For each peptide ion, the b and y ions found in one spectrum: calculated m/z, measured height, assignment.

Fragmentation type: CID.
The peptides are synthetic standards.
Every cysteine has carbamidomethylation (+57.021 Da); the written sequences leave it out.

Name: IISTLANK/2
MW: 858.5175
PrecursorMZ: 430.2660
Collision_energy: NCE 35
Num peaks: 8
227.175 27 b2
314.207 2 b3
332.193 3 y3
445.277 2 y4
528.339 2 b5
546.325 3 y5
633.357 100 y6
746.441 3 y7

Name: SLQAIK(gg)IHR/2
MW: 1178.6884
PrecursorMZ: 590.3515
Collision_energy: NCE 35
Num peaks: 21
175.119 11 y1
201.123 8 b2
312.178 41 y2
329.182 22 b3
334.204 3 y4^2+
390.746 6 y5^2+
400.219 39 b4
425.262 43 y3
426.264 14 y6^2+
434.766 2 b7^2+
490.293 55 y7^2+
503.296 1 b8^2+
513.303 18 b5
546.835 21 y8^2+
667.400 100 y4
755.441 13 b6
780.484 60 y5
851.521 74 y6
868.525 15 b7
979.580 19 y7
1005.584 33 b8

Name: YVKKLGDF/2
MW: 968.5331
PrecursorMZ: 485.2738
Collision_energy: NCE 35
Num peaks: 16
166.086 6 y1
263.139 19 b2
281.113 3 y2
338.135 4 y3
354.208 14 y6^2+
391.234 3 b3
402.734 40 b7^2+
403.742 14 y7^2+
451.219 7 y4
519.329 1 b4
579.314 21 y5
632.413 4 b5
689.434 5 b6
707.409 100 y6
804.461 4 b7
806.477 5 y7

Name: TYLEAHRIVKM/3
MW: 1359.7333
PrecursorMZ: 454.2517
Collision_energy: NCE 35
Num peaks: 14
150.058 1 y1
265.118 14 b2
278.153 2 y2
323.707 2 y5^2+
377.222 1 y3
378.202 2 b3
392.237 3 y6^2+
427.755 11 y7^2+
436.225 9 b7^2+
492.767 11 b8^2+
548.818 100 y9^2+
606.348 7 b10^2+
630.350 12 y10^2+
646.407 2 y5

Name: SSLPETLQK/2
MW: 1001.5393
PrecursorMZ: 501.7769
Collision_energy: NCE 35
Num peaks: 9
175.071 2 b2
288.155 8 b3
358.203 16 y6^2+
414.745 34 y7^2+
489.303 1 y4
618.346 1 y5
715.398 100 y6
828.483 6 y7
856.441 3 b8

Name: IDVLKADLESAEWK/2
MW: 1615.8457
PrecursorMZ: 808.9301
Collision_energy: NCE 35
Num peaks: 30
328.187 24 b3
333.192 19 y2
431.719 1 y7^2+
441.271 9 b4
462.235 5 y3
489.232 1 y8^2+
533.272 5 y4
569.366 6 b5
588.798 19 y10^2+
620.304 23 y5
640.403 17 b6
642.838 3 b12^2+
645.340 18 y11^2+
694.875 61 y12^2+
735.877 3 b13^2+
749.346 18 y6
752.388 16 y13^2+
755.430 18 b7
862.430 24 y7
868.514 9 b8
977.457 42 y8
997.556 13 b9
1048.495 100 y9
1084.589 4 b10
1155.626 5 b11
1176.589 38 y10
1284.668 26 b12
1289.674 8 y11
1388.742 2 y12
1470.747 7 b13

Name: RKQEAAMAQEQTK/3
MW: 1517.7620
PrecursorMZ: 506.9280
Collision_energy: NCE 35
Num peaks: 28
248.160 9 y2
271.656 4 b4^2+
285.203 6 b2
307.174 17 b5^2+
317.164 4 y5^2+
342.693 25 b6^2+
352.682 11 y6^2+
376.219 7 y3
408.213 31 b7^2+
413.262 7 b3
418.203 12 y7^2+
443.732 17 b8^2+
453.721 4 y8^2+
489.240 14 y9^2+
542.305 14 b4
572.282 13 b10^2+
613.342 18 b5
617.790 6 y11^2+
633.320 63 y5
636.312 16 b11^2+
684.379 25 b6
686.836 8 b12^2+
704.357 100 y6
815.419 15 b7
835.398 46 y7
886.456 4 b8
906.435 18 y8
1014.515 1 b9

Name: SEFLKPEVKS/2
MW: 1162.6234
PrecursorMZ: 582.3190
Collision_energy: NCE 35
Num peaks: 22
217.082 39 b2
234.145 21 y2
280.158 3 y5^2+
303.168 6 b5^2+
333.213 50 y3
344.205 5 y6^2+
364.150 58 b3
400.747 2 y7^2+
416.216 4 b7^2+
462.256 5 y4
465.750 4 b8^2+
474.282 100 y8^2+
477.234 33 b4
529.798 23 b9^2+
538.803 24 y9^2+
559.309 64 y5
605.329 4 b5
687.404 32 y6
800.488 38 y7
831.425 88 b7
930.493 80 b8
947.556 24 y8

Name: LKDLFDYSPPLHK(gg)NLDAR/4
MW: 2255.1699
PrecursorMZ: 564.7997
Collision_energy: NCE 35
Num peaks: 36
242.186 2 b2
246.156 12 y2
357.213 1 b3
361.183 2 y3
366.700 6 b6^2+
393.219 2 y9^3+
415.728 3 y6^2+
425.570 83 y10^3+
448.232 4 b7^2+
454.581 22 y11^3+
470.297 3 b4
474.267 2 y4
484.257 2 y7^2+
491.748 12 b8^2+
508.935 12 y12^3+
540.799 4 y8^2+
547.278 7 y13^3+
556.963 1 b13^3+
588.310 2 y5
589.325 31 y9^2+
596.301 4 y14^3+
617.366 4 b5
637.852 100 y10^2+
645.342 1 b11^2+
671.014 14 b16^3+
672.338 9 y16^3+
681.368 27 y11^2+
715.036 5 y17^3+
732.393 11 b6
762.900 11 y12^2+
820.413 7 y13^2+
830.448 1 y6
834.941 4 b13^2+
893.947 2 y14^2+
895.456 6 b7
982.488 10 b8

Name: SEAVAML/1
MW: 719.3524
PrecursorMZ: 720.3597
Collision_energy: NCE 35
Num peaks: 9
217.082 3 b2
263.142 2 y2
288.119 9 b3
334.180 3 y3
387.187 9 b4
433.248 4 y4
458.225 33 b5
504.285 5 y5
589.265 100 b6

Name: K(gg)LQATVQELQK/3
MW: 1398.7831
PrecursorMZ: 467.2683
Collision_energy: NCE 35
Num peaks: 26
147.113 7 y1
242.648 2 b3^2+
275.171 6 y2
278.166 1 b4^2+
323.182 21 y5^2+
328.690 21 b5^2+
356.229 9 b2
372.716 23 y6^2+
378.224 28 b6^2+
388.255 10 y3
423.240 20 y7^2+
442.253 55 b7^2+
458.759 6 y8^2+
484.288 7 b3
506.775 10 b8^2+
517.298 30 y4
522.788 4 y9^2+
555.325 11 b4
563.317 18 b9^2+
627.346 84 b10^2+
645.357 100 y5
656.373 21 b5
744.425 20 y6
755.441 10 b6
845.473 2 y7
916.510 1 y8